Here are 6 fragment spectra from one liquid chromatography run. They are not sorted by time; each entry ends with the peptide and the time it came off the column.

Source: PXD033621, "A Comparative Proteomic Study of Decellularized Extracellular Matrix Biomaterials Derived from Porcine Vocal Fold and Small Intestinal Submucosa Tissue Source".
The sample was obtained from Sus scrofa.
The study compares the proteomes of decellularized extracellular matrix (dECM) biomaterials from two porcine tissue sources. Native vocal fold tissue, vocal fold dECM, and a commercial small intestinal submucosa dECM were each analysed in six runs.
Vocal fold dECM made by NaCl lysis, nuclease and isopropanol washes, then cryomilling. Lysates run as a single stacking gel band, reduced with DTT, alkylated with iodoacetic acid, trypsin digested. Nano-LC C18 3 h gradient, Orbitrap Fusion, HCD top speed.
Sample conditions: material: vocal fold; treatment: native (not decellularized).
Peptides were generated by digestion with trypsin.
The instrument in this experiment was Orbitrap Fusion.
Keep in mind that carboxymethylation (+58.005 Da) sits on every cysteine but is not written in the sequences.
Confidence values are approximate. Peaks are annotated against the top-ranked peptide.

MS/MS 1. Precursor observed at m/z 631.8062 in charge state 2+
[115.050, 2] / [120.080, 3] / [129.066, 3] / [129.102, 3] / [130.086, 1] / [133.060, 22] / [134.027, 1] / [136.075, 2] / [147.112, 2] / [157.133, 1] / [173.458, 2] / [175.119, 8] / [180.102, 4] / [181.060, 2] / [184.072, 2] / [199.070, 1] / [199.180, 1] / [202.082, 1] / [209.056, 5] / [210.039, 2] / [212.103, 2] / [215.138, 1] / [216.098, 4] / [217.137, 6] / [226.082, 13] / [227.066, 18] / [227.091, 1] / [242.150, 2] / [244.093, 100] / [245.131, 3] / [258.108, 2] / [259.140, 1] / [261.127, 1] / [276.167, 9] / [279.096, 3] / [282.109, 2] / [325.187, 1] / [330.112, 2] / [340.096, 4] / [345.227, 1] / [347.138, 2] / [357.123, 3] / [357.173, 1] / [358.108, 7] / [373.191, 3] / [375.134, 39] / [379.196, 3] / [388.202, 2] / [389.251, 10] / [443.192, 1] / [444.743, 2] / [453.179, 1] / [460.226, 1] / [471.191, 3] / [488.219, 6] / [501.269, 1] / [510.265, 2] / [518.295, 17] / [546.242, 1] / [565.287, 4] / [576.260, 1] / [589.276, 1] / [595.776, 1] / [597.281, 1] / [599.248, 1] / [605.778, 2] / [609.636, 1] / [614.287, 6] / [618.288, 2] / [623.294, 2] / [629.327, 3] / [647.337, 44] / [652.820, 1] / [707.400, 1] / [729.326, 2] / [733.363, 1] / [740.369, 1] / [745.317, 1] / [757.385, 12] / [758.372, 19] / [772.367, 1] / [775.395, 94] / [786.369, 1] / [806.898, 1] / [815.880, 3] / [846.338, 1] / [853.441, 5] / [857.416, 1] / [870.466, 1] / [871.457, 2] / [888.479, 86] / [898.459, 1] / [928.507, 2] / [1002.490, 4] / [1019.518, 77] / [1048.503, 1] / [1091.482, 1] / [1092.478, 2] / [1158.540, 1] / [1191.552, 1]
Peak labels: y1 +R at 175.12 | y2 +T at 276.17 | y3 +L at 389.25 | y4 +E at 518.30 | y5 +E at 647.34 | y6 +Q at 775.40 | y6^2+ at 388.20 | y7 +L at 888.48 | y7^2+ at 444.74 | y8 +M at 1019.52 | y8^2+ at 510.27 | b2 +DQ at 244.09 | b3 +M at 375.13 | b4 +L at 488.22 | b6 +QE at 745.32 | y2-NH3 at 259.14 | y4-NH3 at 501.27 | y5-H2O at 629.33 | y6-H2O at 757.39 | y6-NH3 at 758.37 | y6-H2O^2+ at 379.20 | y7-H2O at 870.47 | y7-NH3 at 871.46 | y8-NH3 at 1002.49 | y9-H2O^2+ at 565.29 | b2-H2O at 226.08 | b2-NH3 at 227.07 | b3-H2O at 357.12 | b3-NH3 at 358.11 | b4-NH3 at 471.19 | b5-NH3 at 599.25 | a2 at 216.10 | a3 at 347.14 | a4 at 460.23 | p-NH3^2+ at 623.29 | internal LT at 215.14 | internal ML-CO at 217.14 | internal LQ at 242.15 | internal ML at 245.13 | internal QE at 258.11 | internal QML at 373.19
Assignment: DQMLQEELTR
Assignment confidence: 0.99
tR = 53.9 min

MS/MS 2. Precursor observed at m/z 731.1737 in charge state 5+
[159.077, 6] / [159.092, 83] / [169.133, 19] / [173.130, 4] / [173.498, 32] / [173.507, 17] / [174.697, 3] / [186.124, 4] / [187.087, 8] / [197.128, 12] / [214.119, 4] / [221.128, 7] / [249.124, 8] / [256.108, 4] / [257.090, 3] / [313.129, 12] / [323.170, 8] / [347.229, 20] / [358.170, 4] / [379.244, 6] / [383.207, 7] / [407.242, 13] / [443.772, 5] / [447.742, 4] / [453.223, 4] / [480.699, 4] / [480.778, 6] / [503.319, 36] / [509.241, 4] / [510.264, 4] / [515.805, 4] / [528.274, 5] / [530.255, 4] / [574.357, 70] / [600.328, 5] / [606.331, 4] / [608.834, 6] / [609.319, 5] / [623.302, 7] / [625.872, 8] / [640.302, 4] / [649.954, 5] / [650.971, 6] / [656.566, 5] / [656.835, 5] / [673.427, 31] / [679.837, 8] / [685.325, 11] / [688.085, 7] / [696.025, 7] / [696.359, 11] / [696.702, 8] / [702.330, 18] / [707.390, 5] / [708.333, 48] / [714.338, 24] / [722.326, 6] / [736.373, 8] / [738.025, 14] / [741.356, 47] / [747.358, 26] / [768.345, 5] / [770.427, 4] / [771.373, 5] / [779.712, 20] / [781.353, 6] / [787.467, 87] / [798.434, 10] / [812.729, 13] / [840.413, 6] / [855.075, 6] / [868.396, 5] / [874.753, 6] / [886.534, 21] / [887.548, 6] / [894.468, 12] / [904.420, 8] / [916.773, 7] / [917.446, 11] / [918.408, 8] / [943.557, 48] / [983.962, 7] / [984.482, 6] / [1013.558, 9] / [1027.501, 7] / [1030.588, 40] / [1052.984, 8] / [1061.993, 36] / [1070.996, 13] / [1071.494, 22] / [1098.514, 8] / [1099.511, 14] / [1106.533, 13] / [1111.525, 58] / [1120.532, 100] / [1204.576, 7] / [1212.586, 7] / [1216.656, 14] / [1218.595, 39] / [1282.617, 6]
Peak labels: y3 +SLK at 347.23 | y5 +GV at 503.32 | y6 +A at 574.36 | y7 +V at 673.43 | y8 +N at 787.47 | y9 +V at 886.53 | y9^2+ at 443.77 | y10 +G at 943.56 | y11 +S at 1030.59 | y11^2+ at 515.81 | y12 +W at 1216.66 | y12^2+ at 608.83 | b4 at 407.24 | b10^2+ at 530.26 | b11^2+ +W at 623.30 | b12^2+ +I at 679.84 | b13^2+ +L at 736.37 | b14^3+ +G at 510.26 | b18^2+ at 983.96 | b19^3+ +S at 685.33 | b20^2+ +S at 1071.00 | b20^3+ at 714.34 | b21^2+ +V at 1120.53 | b21^3+ at 747.36 | b22^3+ +P at 779.71 | b23^2+ +V at 1218.60 | b23^3+ at 812.73 | b24^3+ +W at 874.75 | y11-NH3 at 1013.56 | y12-NH3^2+ at 600.33 | b9-H2O at 984.48 | b17-H2O^2+ at 917.45 | b20-H2O^2+ at 1061.99 | b21-H2O^2+ at 1111.53 | a4 at 379.24 | internal VP-CO at 169.13 | internal VN-CO at 186.12 | internal VP at 197.13 | internal VN at 214.12 | internal SGVN at 358.17 | internal PVW at 383.21 | immonium W at 159.09 | b20^2+ iso1 at 1071.49
Assignment: LGVHPLSCHGWILGEHGDSSVPVWSGVNVAGVSLK
Assignment confidence: 0.99
tR = 107.5 min

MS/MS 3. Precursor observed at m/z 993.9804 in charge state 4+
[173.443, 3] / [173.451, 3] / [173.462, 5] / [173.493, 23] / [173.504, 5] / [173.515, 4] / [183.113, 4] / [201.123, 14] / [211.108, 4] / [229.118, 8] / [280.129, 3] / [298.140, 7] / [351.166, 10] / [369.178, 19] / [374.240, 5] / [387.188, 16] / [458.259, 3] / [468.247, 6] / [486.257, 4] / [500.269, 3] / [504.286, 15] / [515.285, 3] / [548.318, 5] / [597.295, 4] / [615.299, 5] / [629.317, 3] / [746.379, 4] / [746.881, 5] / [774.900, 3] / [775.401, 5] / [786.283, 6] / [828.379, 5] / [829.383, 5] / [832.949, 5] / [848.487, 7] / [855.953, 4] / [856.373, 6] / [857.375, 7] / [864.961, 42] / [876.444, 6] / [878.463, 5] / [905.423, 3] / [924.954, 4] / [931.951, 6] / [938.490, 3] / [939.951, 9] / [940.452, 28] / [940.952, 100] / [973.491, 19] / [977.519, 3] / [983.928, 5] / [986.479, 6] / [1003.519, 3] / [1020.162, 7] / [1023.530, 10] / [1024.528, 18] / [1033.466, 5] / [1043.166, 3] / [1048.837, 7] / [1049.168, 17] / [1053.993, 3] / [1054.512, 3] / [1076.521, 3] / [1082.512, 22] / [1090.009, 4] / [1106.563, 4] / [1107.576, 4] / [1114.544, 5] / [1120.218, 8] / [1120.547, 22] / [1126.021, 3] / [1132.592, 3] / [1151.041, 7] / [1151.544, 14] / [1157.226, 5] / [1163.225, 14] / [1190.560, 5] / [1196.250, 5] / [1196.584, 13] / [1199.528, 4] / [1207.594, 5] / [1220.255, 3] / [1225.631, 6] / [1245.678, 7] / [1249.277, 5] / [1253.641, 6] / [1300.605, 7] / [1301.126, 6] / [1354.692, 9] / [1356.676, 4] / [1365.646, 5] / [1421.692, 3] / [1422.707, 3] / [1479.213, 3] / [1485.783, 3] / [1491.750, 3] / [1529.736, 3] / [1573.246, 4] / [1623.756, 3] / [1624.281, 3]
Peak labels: y3 +NLK at 374.24 | y7 at 848.49 | y8 +E at 977.52 | y9 +E at 1106.56 | y10 +F at 1253.64 | y11 +T at 1354.69 | y12 +H at 1491.75 | y12^2+ at 746.38 | y14^2+ +PY at 876.44 | y15^2+ +P at 924.95 | y16^2+ +P at 973.49 | y17^2+ +C at 1053.99 | y18^2+ +G at 1082.51 | y19^2+ +H at 1151.04 | y20^2+ +L at 1207.59 | y21^2+ +W at 1300.61 | y23^2+ +LE at 1421.69 | y26^3+ +STN at 1048.84 | y28^3+ +LT at 1120.22 | y29^3+ +E at 1163.23 | y30^3+ +V at 1196.25 | b2 +EV at 229.12 | b4 +SA at 387.19 | b5 +V at 486.26 | b6 +E at 615.30 | b2-H2O at 211.11 | b3-H2O at 298.14 | b4-H2O at 369.18 | b5-H2O at 468.25 | b6-H2O at 597.30 | b11-NH3 at 1114.54 | b13-NH3 at 1356.68 | b21-NH3^2+ at 1151.54 | b23-H2O^2+ at 1301.13 | a2 at 201.12 | a5 at 458.26 | internal YINL at 504.29 | y12^2+ iso1 at 746.88 | y26^3+ iso1 at 1049.17 | y9 iso1 at 1107.58 | y28^3+ iso1 at 1120.55 | y30^3+ iso1 at 1196.58
Assignment: EVSAVELTSTNLEWLHGCPPPYHTFEEPTYINLK
Assignment confidence: 0.99
tR = 112.9 min

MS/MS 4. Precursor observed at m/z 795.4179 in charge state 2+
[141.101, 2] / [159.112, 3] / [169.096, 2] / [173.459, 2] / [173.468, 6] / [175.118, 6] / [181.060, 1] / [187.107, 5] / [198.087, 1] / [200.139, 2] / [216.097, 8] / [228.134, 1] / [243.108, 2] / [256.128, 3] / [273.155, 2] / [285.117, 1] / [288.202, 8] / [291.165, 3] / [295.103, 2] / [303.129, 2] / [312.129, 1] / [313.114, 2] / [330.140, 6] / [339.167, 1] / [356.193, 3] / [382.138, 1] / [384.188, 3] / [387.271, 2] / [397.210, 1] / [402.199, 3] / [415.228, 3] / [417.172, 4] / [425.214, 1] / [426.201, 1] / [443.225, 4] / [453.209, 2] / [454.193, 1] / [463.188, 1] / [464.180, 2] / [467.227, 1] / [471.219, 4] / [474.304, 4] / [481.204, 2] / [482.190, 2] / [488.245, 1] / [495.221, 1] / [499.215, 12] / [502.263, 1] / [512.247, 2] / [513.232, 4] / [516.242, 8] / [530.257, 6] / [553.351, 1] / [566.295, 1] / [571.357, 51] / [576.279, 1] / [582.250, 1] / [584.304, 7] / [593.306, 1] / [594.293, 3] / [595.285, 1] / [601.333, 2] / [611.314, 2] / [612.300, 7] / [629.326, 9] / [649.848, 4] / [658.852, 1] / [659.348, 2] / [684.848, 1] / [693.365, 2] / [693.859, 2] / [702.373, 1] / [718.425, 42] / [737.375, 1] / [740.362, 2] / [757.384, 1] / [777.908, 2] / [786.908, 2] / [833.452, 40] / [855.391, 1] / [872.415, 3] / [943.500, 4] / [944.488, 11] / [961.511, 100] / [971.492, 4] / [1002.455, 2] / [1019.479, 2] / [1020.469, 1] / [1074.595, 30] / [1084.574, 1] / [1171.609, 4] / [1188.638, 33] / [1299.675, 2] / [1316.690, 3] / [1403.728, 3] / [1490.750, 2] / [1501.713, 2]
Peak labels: y1 +R at 175.12 | y2 +L at 288.20 | y3 +V at 387.27 | y4 +S at 474.30 | y5 +P at 571.36 | y6 +F at 718.43 | y7 +D at 833.45 | y8 +Q at 961.51 | y9 +I at 1074.60 | y10 +N at 1188.64 | y11 +Q at 1316.69 | y11^2+ at 658.85 | y12 +S at 1403.73 | y12^2+ at 702.37 | y13 +S at 1490.75 | b2 +VS at 187.11 | b4 +SQ at 402.20 | b5 +N at 516.24 | b6 +I at 629.33 | b7 +Q at 757.38 | b8 +D at 872.42 | b9 +F at 1019.48 | y5-H2O at 553.35 | y8-H2O at 943.50 | y8-NH3 at 944.49 | y10-NH3 at 1171.61 | y11-NH3 at 1299.68 | y11-H2O^2+ at 649.85 | y12-H2O^2+ at 693.37 | y12-NH3^2+ at 693.86 | y13-NH3^2+ at 737.38 | b2-H2O at 169.10 | b3-H2O at 256.13 | b4-H2O at 384.19 | b5-NH3 at 499.22 | b6-H2O at 611.31 | b6-NH3 at 612.30 | b7-NH3 at 740.36 | b8-NH3 at 855.39 | b9-NH3 at 1002.46 | a2 at 159.11 | a5 at 488.25 | a6 at 601.33 | p-NH3^2+ at 786.91 | internal SQ-H2O at 198.09 | internal NI-CO at 200.14 | internal SQ at 216.10 | internal NI at 228.13 | internal QN at 243.11 | internal SSQ at 303.13 | internal SQN-H2O at 312.13 | internal SQN at 330.14 | internal QNI at 356.19 | internal SSQN at 417.17 | internal SQNI at 443.23 | internal NIQD at 471.22
Assignment: VSSQNIQDFPSVLR
Assignment confidence: 0.99
tR = 75.0 min

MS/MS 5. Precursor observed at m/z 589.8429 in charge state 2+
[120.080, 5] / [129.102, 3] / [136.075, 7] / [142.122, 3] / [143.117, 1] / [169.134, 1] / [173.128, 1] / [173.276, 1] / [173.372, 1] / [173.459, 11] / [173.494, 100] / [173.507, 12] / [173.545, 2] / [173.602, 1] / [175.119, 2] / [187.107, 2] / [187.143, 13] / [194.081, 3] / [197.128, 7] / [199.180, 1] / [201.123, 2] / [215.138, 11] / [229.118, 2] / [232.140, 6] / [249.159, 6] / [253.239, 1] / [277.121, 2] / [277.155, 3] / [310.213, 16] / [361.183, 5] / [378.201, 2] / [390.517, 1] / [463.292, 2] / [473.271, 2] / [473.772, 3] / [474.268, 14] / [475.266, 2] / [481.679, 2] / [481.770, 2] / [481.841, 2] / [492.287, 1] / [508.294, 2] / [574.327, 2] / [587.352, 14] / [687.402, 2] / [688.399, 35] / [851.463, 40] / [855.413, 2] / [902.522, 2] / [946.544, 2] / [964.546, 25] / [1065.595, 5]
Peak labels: y1 +R at 175.12 | y2 +G at 232.14 | y3 +E at 361.18 | y4 +L at 474.27 | y5 +L at 587.35 | y6 +T at 688.40 | y7 +Y at 851.46 | y8 +L at 964.55 | y9 +T at 1065.60 | b2 +LT at 215.14 | y8-H2O at 946.54 | y8-H2O^2+ at 473.77 | b2-H2O at 197.13 | b3-H2O at 310.21 | b4-H2O at 473.27 | b5-H2O at 574.33 | b6-H2O at 687.40 | a2 at 187.14 | internal LY-CO at 249.16 | internal LY at 277.16 | internal TLY at 378.20 | immonium Y at 136.08
Assignment: LTLYTLLEGR
Assignment confidence: 0.99
tR = 105.1 min

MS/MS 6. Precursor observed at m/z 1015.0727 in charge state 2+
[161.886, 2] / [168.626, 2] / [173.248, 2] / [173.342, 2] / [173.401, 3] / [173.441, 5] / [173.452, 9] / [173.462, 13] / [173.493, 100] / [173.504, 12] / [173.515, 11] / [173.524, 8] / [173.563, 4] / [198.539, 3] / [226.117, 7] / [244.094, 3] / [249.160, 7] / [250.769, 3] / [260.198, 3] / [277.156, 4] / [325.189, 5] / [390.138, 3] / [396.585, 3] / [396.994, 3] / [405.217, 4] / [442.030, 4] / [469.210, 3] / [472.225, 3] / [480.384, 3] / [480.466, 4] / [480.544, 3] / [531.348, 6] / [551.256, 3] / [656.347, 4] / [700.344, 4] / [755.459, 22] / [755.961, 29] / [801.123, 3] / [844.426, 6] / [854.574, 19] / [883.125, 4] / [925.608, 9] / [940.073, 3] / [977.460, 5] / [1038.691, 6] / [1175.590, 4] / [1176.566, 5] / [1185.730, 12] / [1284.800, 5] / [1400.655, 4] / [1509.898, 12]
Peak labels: y2 +LK at 260.20 | y5 +SIA at 531.35 | y8 +PLI at 854.57 | y9 +A at 925.61 | y10 +L at 1038.69 | y11 +M[+15.9949] at 1185.73 | y12 +V at 1284.80 | y14 +PQ at 1509.90 | y14^2+ at 755.46 | b2 +IY at 277.16 | b3 +Q at 405.22 | b7 at 844.43 | b10 +M[+15.9949]LA at 1175.59 | a2 at 249.16 | internal PQV at 325.19 | internal PQVM[+15.9949] at 472.23 | internal PQVM[+15.9949]LA at 656.35 | y14^2+ iso1 at 755.96
Assignment: IYQDPQVM[+15.9949]LAPLISIALK
Assignment confidence: 0.99
tR = 127.0 min